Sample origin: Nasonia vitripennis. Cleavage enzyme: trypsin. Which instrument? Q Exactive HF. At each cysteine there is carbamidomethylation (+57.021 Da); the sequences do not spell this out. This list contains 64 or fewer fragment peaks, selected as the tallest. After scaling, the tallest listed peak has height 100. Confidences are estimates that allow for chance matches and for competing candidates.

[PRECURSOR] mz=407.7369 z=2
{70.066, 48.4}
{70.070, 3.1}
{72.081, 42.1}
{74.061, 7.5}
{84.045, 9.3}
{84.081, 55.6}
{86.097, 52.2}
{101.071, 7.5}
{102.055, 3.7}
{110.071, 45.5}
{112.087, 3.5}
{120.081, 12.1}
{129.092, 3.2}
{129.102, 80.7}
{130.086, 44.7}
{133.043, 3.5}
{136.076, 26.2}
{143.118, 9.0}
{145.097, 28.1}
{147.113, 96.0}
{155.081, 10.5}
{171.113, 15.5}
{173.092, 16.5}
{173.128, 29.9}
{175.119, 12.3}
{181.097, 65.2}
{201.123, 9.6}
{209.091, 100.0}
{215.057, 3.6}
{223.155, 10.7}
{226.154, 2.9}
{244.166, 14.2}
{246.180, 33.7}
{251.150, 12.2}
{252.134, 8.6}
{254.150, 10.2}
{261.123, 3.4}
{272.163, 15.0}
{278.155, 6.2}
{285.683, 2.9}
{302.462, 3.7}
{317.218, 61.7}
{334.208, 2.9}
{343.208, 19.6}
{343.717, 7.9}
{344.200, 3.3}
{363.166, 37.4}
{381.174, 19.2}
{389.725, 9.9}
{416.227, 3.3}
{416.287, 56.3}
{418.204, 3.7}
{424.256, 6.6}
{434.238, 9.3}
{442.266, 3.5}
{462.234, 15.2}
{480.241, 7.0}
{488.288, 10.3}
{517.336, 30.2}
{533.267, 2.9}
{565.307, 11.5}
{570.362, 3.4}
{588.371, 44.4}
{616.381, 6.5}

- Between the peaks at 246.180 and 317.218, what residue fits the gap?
  Gap 71.038: alanine (A), residue mass 71.037.

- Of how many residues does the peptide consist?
  Length: 8 residues.

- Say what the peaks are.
  - y1, 147.113
- y2, 246.180
- y3, 317.218
- y4, 416.287
- y5, 517.336
- y6, 588.371
- y1-H2O, 129.102
- y1-NH3, 130.086
- y6-H2O, 570.362
- y6-H2O++, 285.683
- y7-H2O++, 334.208
- b2-H2O, 209.091
- b4-H2O, 381.174
- b5-H2O, 480.241
- a1, 102.055
- int VA-CO, 143.118
- int AT-CO, 145.097
- int AT-H2O, 155.081
- int VA, 171.113
- int AT, 173.092
- int TV-CO, 173.128
- int TV, 201.123
- imm. P, 70.066
- imm. V, 72.081
- imm. T, 74.061
- imm. E-H2O, 84.045
- imm. K-NH3, 84.081

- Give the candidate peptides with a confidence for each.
  EPATVAVK
Reliability: secure, 99%

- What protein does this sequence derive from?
  Uncharacterized protein (100122705, A0A7M7G6M6), residues 116 to 123; the same sequence is also encoded elsewhere (other genes: 1).